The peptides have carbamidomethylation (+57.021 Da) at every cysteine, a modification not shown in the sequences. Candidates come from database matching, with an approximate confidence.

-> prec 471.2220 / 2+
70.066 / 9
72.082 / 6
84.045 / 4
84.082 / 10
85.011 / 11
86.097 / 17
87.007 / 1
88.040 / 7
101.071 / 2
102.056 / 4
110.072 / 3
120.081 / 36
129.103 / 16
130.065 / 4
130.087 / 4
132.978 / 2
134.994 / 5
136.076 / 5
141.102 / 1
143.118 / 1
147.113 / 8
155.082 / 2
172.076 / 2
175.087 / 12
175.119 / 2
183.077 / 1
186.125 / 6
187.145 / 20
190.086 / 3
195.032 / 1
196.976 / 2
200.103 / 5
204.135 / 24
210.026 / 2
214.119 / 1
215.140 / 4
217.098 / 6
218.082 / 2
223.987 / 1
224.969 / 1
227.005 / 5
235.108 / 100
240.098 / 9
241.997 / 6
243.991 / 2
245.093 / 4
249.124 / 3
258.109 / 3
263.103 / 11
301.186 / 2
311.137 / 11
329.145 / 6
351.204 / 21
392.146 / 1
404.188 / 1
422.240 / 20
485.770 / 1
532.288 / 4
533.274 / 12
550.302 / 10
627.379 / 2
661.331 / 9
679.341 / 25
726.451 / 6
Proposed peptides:
- DFEQAFGK (99%)
PTMs: none | Chemical formula: C43H60N10O14 | Matched intensity: 70% | Bonds covered: 6 of 7 | Order not shown by the fragments: D1-F2
Peak labels: 235.108 = a2 | 120.081 = immonium F | 679.341 = y6 | 204.135 = y2 | 351.204 = y3 | 422.240 = y4 | 129.103 = y1-H2O | 533.274 = y5-NH3 | 311.137 = int. EQA-H2O | 263.103 = b2 | 84.082 = immonium K-NH3 | 550.302 = y5 | 661.331 = y6-H2O | 240.098 = int. EQ-H2O | 147.113 = y1 | 88.040 = a1 | 186.125 = y2-H2O | 329.145 = int. EQA | 200.103 = int. QA | 245.093 = b2-H2O | 84.045 = immonium E-H2O | 130.087 = y1-NH3 | 102.056 = immonium E | 258.109 = int. EQ | 101.071 = immonium Q | 392.146 = b3

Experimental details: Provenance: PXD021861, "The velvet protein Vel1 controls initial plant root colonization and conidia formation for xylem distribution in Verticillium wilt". The sample was sourced from Verticillium dahliae JR2. Digestion enzyme: trypsin. Source instrument: Q Exactive HF. The software merged each recognised isotope cluster into one peak at charge 1.